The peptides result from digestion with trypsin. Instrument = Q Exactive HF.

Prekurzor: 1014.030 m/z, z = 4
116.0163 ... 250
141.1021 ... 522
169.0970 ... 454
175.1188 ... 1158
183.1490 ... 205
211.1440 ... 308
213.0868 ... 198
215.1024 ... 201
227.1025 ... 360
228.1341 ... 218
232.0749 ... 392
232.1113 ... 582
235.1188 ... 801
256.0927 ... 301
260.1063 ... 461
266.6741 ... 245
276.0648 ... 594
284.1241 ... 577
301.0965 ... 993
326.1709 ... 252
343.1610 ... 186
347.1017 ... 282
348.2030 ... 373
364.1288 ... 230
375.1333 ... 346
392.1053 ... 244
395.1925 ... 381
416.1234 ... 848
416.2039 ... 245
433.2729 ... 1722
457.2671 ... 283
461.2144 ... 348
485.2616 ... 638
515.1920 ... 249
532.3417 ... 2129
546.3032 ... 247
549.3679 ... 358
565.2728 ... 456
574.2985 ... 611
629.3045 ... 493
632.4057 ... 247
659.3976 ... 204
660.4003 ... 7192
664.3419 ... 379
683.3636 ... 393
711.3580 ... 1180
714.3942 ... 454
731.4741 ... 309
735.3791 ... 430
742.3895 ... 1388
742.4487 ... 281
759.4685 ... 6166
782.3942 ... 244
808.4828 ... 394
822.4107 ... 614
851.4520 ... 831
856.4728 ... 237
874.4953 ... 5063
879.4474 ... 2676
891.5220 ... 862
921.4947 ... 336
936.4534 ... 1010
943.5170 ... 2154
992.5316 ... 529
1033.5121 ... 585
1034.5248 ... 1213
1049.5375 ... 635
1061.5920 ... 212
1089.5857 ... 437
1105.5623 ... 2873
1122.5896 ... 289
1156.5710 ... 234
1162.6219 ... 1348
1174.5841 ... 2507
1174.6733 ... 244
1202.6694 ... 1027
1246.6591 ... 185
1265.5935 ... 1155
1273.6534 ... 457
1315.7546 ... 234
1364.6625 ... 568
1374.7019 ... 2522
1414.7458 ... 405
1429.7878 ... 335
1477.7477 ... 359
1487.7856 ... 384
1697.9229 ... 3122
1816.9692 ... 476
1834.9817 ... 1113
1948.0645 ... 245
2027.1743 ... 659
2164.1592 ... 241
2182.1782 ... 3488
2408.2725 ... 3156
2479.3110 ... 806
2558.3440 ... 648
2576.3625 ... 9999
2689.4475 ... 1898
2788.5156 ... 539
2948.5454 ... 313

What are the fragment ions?
175.12 (y1), 565.27 (y4), 664.34 (y5), 735.38 (y6), 822.41 (y7), 936.45 (y8), 1049.54 (y9), 1162.62 (y10), 1374.70 (y12), 1487.79 (y13), 1697.92 (y15), 1834.98 (y16), 1948.06 (y17), 2182.18 (y19), 2408.27 (y21), 2479.31 (y22), 2576.36 (y23), 2689.45 (y24), 2788.52 (y25), 2948.55 (y26), 1174.58 (y31+++), 433.27 (b1), 532.34 (b2), 660.40 (b3), 759.47 (b4), 874.50 (b5), 1034.52 (b6), 1105.56 (b7), 1265.59 (b8), 1364.66 (b9), 1477.75 (b10), 1816.97 (y16-H2O), 2164.16 (y19-H2O), 2558.34 (y23-H2O), 742.45 (b4-NH3), 632.41 (a3), 731.47 (a4), 141.10 (internal-PA-CO), 169.10 (internal-PA), 183.15 (internal-LP-CO), 211.14 (internal-LP), 213.09 (internal-PD), 215.10 (internal-VD), 227.10 (internal-PE), 228.13 (internal-VQ), 232.07 (internal-C[Carbamidomethyl]A), 232.11 (internal-C[Carbamidomethyl]V-CO), 235.12 (internal-PH), 260.11 (internal-C[Carbamidomethyl]V), 276.06 (internal-DC[Carbamidomethyl]), 326.17 (internal-LPD), 343.16 (internal-QVD), 347.10 (internal-DC[Carbamidomethyl]A), 348.20 (internal-PHL), 375.13 (internal-VDC[Carbamidomethyl]), 392.11 (internal-C[Carbamidomethyl]AC[Carbamidomethyl]), 395.19 (internal-PAPE), 461.21 (internal-PEPH), 485.26 (internal-PHLH), 574.30 (internal-PEPHL), 629.30 (internal-PAPEPH), 711.36 (internal-PEPHLH)

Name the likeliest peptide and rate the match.
  [TMTpro]-QVQVDC[Carbamidomethyl]AC[Carbamidomethyl]VLPAPEPHLHPLLPDLLNSAVFQDR - 0.99

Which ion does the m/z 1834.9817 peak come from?
m/z 1834.9817 is assigned as y16, that is, the last 16 residues (HPLLPDLLNSAVFQDR), charge 1+.